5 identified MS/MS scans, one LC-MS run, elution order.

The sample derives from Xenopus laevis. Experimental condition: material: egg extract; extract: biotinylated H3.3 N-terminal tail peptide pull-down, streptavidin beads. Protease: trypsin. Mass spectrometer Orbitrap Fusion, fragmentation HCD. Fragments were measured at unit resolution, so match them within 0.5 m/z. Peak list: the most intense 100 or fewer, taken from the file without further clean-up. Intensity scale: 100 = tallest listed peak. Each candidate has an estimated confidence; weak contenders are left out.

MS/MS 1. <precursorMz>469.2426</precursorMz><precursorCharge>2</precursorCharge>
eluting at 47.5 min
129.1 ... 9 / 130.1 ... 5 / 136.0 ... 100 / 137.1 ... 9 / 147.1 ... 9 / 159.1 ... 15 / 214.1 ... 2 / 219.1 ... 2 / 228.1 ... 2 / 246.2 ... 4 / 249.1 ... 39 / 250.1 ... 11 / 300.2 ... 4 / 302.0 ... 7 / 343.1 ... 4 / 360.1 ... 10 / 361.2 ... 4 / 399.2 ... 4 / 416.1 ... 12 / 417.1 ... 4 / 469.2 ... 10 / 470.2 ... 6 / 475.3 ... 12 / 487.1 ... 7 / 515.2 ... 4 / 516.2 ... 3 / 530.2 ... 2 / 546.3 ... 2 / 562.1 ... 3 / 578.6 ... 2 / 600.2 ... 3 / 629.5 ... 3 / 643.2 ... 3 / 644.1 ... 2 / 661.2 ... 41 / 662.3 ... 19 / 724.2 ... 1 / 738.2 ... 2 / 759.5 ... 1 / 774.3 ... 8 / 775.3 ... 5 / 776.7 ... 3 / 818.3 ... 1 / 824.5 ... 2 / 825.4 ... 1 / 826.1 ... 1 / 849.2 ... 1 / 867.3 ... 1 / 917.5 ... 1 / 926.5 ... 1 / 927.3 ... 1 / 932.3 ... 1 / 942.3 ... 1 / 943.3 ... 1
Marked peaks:
- 129.1: y1-H2O
- 147.1: y1
- 159.1: imm. W
- 228.1: y2-H2O
- 246.2: y2
- 249.1: a2
- 343.1: y3-NH3
- 360.1: y3
- 475.3: y4
- 643.2: y5-H2O
- 661.2: y5
- 662.3: y5 13C
Assignment: YLWDNVK (0.99)
Precursor mass error: +0.1 ppm | Backbone bonds with an ion: 5 of 6 | Protein's organism: Xenopus laevis

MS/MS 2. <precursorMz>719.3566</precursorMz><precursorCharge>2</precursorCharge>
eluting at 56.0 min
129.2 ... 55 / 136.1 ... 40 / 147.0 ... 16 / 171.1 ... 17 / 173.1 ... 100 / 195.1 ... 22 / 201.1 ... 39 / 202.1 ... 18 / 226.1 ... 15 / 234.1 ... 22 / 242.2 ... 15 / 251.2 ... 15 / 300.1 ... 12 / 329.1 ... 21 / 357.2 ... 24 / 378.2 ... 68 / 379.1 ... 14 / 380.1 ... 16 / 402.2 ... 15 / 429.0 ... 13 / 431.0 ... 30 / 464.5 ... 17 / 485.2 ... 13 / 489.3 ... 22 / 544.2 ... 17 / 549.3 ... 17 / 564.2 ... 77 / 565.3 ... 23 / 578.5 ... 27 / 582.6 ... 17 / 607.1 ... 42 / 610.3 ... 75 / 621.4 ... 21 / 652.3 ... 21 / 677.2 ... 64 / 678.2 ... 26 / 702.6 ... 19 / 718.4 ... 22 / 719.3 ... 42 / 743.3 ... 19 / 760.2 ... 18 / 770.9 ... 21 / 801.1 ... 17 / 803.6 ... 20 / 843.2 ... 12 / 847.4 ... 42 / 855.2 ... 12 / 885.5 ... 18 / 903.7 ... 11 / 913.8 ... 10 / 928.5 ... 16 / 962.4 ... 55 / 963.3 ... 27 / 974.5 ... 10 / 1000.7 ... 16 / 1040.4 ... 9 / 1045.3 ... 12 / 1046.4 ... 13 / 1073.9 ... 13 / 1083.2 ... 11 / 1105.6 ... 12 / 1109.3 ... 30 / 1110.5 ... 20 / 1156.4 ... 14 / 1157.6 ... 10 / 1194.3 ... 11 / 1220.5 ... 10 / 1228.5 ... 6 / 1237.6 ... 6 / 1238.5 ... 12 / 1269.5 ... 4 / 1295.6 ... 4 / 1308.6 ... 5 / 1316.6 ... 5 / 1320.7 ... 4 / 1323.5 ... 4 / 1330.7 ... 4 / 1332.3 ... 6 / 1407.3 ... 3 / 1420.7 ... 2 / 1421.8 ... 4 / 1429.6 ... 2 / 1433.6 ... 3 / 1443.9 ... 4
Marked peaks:
- 129.2: y1-H2O
- 147.0: y1
- 173.1: a2
- 201.1: b2
- 234.1: y2
- 329.1: b3
- 378.2: y4
- 379.1: y4 13C
- 564.2: y5
- 565.3: y5 13C
- 610.3: y11-H2O++
- 677.2: y6
- 678.2: y6 13C
- 743.3: b7-H2O
- 847.4: y8
- 962.4: y9
- 963.3: y9 13C
- 1109.3: y10
- 1110.5: y10 13C
- 1220.5: y11-NH3
- 1237.6: y11
Assignment: SIQM[+15.9949]DGLLWGSSK (0.99)
Precursor mass error: +1.2 ppm | Backbone bonds with an ion: 9 of 12

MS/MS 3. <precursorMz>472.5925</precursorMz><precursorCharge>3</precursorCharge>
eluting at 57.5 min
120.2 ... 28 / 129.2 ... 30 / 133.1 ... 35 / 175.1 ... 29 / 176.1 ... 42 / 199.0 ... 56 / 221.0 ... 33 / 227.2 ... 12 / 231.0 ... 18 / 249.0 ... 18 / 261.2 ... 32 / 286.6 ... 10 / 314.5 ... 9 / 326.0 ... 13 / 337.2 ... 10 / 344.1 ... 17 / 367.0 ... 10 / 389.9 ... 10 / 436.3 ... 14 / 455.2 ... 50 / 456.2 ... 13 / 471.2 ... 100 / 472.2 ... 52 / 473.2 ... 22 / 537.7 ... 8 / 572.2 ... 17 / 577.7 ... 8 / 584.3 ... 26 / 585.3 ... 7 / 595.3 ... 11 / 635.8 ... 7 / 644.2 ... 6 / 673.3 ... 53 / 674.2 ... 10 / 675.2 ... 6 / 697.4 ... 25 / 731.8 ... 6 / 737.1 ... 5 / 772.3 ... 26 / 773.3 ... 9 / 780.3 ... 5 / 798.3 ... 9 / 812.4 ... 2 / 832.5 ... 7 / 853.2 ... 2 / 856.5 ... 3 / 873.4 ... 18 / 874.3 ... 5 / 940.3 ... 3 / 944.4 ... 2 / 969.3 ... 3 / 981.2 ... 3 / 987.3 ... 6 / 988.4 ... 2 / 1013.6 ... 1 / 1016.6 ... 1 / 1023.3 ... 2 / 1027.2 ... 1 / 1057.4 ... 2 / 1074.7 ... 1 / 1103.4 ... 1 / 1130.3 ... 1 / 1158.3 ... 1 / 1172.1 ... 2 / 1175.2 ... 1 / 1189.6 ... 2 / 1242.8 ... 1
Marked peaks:
- 120.2: imm. F
- 175.1: y1
- 199.0: a2
- 227.2: b2
- 286.6: y4++
- 337.2: y5++
- 537.7: y9++
- 572.2: y4
- 595.3: y10++
- 644.2: b6
- 673.3: y5
- 674.2: y5 13C
- 772.3: y6
- 773.3: y6 13C
- 856.5: y7-NH3
- 873.4: y7
- 874.3: y7 13C
- 1057.4: y9-NH3
- 1189.6: y10
Assignment: LLDSNTVTHLFR (0.99)
Precursor mass error: -0.8 ppm | Backbone bonds with an ion: 7 of 11 | Protein's organism: Xenopus laevis

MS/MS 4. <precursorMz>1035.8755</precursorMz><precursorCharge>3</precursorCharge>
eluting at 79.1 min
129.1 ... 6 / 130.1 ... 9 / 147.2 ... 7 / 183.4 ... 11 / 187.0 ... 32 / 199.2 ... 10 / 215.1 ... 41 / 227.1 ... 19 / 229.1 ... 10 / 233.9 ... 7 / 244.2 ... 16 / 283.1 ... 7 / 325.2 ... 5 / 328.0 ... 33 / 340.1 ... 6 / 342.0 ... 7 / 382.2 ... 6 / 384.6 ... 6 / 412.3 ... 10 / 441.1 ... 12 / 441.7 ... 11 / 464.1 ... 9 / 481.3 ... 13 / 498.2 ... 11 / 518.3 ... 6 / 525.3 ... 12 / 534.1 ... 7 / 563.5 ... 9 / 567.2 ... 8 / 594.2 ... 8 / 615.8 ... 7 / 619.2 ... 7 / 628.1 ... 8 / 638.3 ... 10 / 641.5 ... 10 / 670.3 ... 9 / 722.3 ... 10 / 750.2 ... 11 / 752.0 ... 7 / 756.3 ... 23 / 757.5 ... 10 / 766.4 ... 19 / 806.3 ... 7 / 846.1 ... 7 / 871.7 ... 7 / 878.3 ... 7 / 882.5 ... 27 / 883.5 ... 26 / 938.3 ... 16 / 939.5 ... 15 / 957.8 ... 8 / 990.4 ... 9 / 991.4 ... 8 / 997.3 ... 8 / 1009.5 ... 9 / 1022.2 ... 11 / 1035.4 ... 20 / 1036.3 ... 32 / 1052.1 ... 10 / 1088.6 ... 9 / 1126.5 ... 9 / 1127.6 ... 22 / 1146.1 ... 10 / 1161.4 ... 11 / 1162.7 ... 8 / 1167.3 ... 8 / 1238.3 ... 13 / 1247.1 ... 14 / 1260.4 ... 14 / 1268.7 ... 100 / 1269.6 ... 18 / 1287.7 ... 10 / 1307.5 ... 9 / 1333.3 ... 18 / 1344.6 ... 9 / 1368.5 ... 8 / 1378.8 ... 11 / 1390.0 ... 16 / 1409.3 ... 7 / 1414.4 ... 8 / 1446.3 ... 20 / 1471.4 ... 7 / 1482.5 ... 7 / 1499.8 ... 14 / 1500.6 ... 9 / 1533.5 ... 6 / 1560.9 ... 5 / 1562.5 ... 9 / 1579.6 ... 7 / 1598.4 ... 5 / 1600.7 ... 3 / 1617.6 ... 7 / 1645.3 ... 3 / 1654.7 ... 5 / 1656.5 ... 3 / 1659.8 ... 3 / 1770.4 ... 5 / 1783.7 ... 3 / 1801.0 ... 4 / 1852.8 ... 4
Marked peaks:
- 129.1: y1-H2O
- 130.1: y1-NH3
- 147.2: y1
- 187.0: a2
- 215.1: b2
- 229.1: y2-NH3
- 328.0: b3
- 441.1: b4
- 441.7: y7++
- 670.3: y11++
- 882.5: y7
- 990.4: b19++
- 1126.5: y9
- 1127.6: y20++
- 1161.4: b22++
- 1268.7: y23++
- 1333.3: y24++
- 1390.0: y25++
- 1446.3: y26++
- 1499.8: y13
- 1500.6: y13 13C
Assignment: TIILEPGKEILQGDVGCNVEDPYKTFVK (0.99)
Precursor mass error: -1.8 ppm | Backbone bonds with an ion: 11 of 27 | Protein's organism: Xenopus laevis

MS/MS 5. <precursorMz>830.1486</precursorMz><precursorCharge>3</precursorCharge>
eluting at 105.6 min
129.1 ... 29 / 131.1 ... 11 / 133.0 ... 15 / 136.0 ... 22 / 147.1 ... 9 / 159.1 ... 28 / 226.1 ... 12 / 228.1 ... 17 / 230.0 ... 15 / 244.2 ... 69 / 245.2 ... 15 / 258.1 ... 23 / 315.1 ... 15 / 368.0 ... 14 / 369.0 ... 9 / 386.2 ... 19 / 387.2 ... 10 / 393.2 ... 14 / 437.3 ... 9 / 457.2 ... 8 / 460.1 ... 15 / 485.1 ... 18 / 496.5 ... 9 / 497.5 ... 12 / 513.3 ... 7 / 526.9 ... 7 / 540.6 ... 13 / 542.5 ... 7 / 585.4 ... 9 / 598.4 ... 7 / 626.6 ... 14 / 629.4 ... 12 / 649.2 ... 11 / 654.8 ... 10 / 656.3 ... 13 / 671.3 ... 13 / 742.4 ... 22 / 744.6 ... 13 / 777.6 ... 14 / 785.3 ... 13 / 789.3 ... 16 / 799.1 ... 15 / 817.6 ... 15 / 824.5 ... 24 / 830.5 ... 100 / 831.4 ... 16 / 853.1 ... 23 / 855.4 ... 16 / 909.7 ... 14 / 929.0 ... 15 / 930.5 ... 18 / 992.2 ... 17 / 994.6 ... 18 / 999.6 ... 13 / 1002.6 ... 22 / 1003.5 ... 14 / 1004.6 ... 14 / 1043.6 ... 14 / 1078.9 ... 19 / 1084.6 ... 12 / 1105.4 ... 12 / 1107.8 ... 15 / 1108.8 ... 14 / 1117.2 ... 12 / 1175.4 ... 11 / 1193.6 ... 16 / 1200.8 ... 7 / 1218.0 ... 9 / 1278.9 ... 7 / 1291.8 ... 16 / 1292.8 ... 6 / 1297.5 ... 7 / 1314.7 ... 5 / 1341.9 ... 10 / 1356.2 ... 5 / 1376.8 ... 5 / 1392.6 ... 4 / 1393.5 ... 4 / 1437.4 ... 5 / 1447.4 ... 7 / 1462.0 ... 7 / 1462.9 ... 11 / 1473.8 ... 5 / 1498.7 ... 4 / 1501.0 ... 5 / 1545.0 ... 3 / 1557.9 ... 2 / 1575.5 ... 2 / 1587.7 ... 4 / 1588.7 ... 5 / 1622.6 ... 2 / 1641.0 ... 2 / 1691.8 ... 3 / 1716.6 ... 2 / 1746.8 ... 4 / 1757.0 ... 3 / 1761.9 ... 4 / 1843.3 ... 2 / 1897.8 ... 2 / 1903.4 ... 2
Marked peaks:
- 129.1: y1-H2O
- 131.1: a2
- 147.1: y1
- 159.1: imm. W
- 226.1: y2-H2O
- 230.0: a3
- 244.2: y2
- 258.1: b3
- 315.1: y3
- 386.2: b4
- 457.2: a5 or b8++
- 485.1: b5
- 629.4: y6
- 649.2: b12++
- 671.3: b6
- 742.4: y7
- 744.6: y20+++
- 777.6: y21+++
- 789.3: y15++
- 817.6: b15++
- 824.5: prec-H2O+++
- 853.1: y16++
- 855.4: y8
- 909.7: y17++
- 930.5: b17++
- 1002.6: y18++
- 1084.6: b10
- 1291.8: y12
- 1292.8: y12 13C
- 1462.0: y14
- 1746.8: b16
Assignment: SAVQVWLKDGIVLSHLINSLAPK (0.99)
Precursor mass error: +1.1 ppm | Backbone bonds with an ion: 17 of 22 | Protein's organism: Xenopus laevis